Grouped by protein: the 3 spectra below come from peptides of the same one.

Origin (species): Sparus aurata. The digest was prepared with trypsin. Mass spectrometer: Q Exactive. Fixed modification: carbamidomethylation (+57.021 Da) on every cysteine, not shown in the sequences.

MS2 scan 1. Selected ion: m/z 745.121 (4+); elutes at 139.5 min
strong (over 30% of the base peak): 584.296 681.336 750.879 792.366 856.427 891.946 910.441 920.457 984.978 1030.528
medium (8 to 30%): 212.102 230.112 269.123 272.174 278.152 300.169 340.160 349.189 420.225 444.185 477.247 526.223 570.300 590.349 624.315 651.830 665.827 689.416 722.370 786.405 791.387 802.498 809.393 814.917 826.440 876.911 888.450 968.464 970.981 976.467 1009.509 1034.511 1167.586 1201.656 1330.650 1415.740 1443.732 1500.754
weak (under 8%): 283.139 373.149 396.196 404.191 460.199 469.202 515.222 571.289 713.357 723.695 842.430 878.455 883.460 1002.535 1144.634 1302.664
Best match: LDNDRVIGFHYLGPNAGEVTQGFGAAMK (confident)
Peaks accounted for:
212.102 → internal PN
230.112 → internal TQ
269.123 → internal GPN
278.152 → y2
283.139 → internal PNA
340.160 → internal GPNA
349.189 → y3
420.225 → y4
469.202 → internal PNAGE
477.247 → y5
571.289 → b15(3+)
584.296 → b10(2+)
624.315 → y6
665.827 → b11(2+)
681.336 → y7
713.357 → b6
722.370 → b12(2+)
723.695 → b20(3+)
750.879 → b13(2+)
792.366 → y8-17
809.393 → y8
826.440 → b7
856.427 → b15(2+)
883.460 → b8
891.946 → b16(2+)
910.441 → y9
920.457 → b17(2+)
976.467 → b18-17(2+)
984.978 → b18(2+)
1002.535 → a9
1009.509 → y10
1030.528 → b9
1034.511 → b19(2+)
1167.586 → b10
1330.650 → b11
1415.740 → a12
1443.732 → b12
1500.754 → b13

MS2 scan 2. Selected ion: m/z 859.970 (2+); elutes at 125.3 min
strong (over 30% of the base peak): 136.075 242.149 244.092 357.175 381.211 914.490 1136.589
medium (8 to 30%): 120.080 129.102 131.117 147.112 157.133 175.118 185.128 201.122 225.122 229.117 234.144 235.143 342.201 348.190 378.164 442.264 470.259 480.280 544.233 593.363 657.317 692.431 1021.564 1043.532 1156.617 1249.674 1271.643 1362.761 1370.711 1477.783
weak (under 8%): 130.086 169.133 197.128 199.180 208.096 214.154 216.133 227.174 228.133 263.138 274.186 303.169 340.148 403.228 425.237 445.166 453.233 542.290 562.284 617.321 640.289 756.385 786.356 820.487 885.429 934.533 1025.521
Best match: IQDLIDSNQVLVFSK (confident)
Peaks accounted for:
120.080 → F immonium
129.102 → y1-18
130.086 → y1-17
147.112 → y1
199.180 → internal LI-28
201.122 → internal DL-28
214.154 → a2
216.133 → y2-18
225.122 → b2-17
227.174 → internal LI
228.133 → internal QV
229.117 → internal DL
234.144 → y2
242.149 → b2
244.092 → internal QD
340.148 → b3-17
342.201 → internal DLI
357.175 → b3
381.211 → y3
442.264 → a4
445.166 → internal DSNQ
453.233 → b4-17
470.259 → b4
480.280 → y4
593.363 → y5
692.431 → y6
820.487 → y7
934.533 → y8
1021.564 → y9
1136.589 → y10
1249.674 → y11
1362.761 → y12
1477.783 → y13

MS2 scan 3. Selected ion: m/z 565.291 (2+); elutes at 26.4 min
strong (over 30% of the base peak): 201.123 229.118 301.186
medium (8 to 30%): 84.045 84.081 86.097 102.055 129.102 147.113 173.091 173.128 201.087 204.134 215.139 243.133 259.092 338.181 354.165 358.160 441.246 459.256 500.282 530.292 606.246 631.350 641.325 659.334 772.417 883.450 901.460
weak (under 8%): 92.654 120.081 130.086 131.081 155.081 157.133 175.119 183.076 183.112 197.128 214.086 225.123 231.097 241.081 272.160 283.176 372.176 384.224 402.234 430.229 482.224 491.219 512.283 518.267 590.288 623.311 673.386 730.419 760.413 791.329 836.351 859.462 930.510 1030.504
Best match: VEELEAGTPGK (confident)
Peaks accounted for:
84.045 → E-18 immonium
84.081 → K-17 immonium
86.097 → L/I immonium
102.055 → E immonium
129.102 → y1-18
130.086 → y1-17
147.113 → y1
155.081 → internal PG
173.091 → internal EA-28
183.076 → internal EA-18
201.087 → internal EA
201.123 → a2
204.134 → y2
215.139 → internal EL-28
225.123 → internal EL-18
229.118 → b2
231.097 → internal EE-28
241.081 → internal EE-18
243.133 → internal EL
259.092 → internal EE
283.176 → y3-18
301.186 → y3
354.165 → internal EEL-18
358.160 → b3
372.176 → internal EEL
384.224 → y4-18
402.234 → y4
441.246 → y5-18
459.256 → y5
512.283 → y6-18
530.292 → y6
641.325 → y7-18
659.334 → y7
772.417 → y8
883.450 → y9-18
901.460 → y9
1030.504 → y10

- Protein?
  thioredoxin-disulfide reductase (NADPH) (TXNRD3, A0A671UZH0).

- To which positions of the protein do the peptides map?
  IQDLIDSNQVLVFSK (31-45), VEELEAGTPGK (372-382), LDNDRVIGFHYLGPNAGEVTQGFGAAMK (546-573).

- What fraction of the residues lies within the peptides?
  Of the 608 residues in the protein, the peptides cover 54, or 9%.